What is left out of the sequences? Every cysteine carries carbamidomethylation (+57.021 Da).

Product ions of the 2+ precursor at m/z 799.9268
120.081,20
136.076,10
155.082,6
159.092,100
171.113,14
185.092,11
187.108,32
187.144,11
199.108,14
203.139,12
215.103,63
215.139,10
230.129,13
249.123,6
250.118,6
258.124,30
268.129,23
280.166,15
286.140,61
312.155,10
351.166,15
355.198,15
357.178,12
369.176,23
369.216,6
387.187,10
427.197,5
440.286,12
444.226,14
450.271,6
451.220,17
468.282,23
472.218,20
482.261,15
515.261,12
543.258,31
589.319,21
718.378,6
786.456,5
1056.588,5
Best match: DVAWAPSIGLPTSTIA [70%]
Explained peaks: imm W = 159.092; b2 = 215.103; b3 = 286.140; a2 = 187.108; b5 = 543.258; int AW = 258.124; int PSIGL = 468.282; b3-18 = 268.129; y6 = 589.319; b4 = 472.218; int PSIG = 355.198; int PT = 199.108; a4 = 444.226; int VA = 171.113; int AW-28 = 230.129; a5 = 515.261; y2 = 203.139; int TI-28 = 187.144; int PS = 185.092; int PTST = 387.187; int TI = 215.139; int APSI = 369.216; y11 = 1056.588

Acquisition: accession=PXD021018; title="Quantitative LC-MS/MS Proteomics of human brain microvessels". The biological material was derived from Homo sapiens. Sample details: material: brain microvessels; extract: tryptic peptides (FASP). Digestion enzyme: trypsin. The fragmentation method was HCD, and the measurements were made on Q Exactive HF.